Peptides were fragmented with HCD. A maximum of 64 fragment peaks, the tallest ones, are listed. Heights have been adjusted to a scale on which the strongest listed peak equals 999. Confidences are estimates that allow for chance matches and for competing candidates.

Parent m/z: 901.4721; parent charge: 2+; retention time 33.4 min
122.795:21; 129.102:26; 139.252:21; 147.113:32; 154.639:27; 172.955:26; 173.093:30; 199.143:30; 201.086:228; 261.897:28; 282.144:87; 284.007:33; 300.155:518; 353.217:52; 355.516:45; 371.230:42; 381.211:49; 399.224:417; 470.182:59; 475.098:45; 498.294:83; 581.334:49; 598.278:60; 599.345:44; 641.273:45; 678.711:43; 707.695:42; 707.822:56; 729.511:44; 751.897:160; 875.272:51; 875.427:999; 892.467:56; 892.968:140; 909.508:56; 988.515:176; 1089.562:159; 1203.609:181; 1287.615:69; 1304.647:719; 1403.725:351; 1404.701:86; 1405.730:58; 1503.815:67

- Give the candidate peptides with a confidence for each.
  {"EAVVVTNTIPQEDKMK": "secure"}

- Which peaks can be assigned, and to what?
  [(129.102, "y1-H2O"), (147.113, "y1"), (173.093, "a2"), (199.143, "int VV"), (201.086, "b2"), (282.144, "b3-H2O"), (300.155, "b3"), (371.230, "a4"), (381.211, "b4-H2O"), (399.224, "b4"), (498.294, "b5"), (581.334, "b6-H2O"), (599.345, "b6"), (751.897, "y13++"), (875.427, "y7"), (892.467, "precursor-H2O++"), (892.968, "precursor-NH3++"), (909.508, "b9-H2O"), (988.515, "y8"), (1089.562, "y9"), (1203.609, "y10"), (1287.615, "y11-NH3"), (1304.647, "y11"), (1403.725, "y12")]

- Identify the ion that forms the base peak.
  The m/z 875.427 peak is y7, meaning the last 7 residues (PQEDKMK), charge 1+.